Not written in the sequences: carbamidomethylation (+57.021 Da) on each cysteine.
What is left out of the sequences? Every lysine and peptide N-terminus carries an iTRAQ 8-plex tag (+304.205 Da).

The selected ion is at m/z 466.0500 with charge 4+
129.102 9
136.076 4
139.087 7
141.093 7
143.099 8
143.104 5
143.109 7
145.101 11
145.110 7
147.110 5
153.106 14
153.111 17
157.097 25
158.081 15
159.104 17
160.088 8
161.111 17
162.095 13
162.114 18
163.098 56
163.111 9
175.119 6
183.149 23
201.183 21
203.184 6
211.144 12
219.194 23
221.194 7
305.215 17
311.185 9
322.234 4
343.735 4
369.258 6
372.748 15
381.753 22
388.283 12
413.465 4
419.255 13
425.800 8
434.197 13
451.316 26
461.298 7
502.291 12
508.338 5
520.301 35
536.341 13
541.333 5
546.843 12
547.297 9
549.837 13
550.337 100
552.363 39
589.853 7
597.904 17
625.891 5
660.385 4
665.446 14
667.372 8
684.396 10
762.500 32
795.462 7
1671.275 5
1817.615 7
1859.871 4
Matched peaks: b4^2 at 550.337; y2 at 552.363; b2 at 520.301; y4 at 762.500; y1 at 451.316; y4^2 at 381.753; y5^2 at 597.904; tag ion at 305.215; y4-18^2 at 372.748; y3 at 665.446; b1 at 419.255; b2-18 at 502.291; b3 at 667.372; b5-18^2 at 589.853; b4-18^2 at 541.333
Peptide: NTFKPLTK - near certain
Monoisotopic mass: 1860.1601 Da
Intensity explained: 40%
Cleavages seen: 7 of 7
Order not shown by the fragments: none

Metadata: Material from Phaeodactylum tricornutum was analysed. Which instrument? LTQ Orbitrap Velos.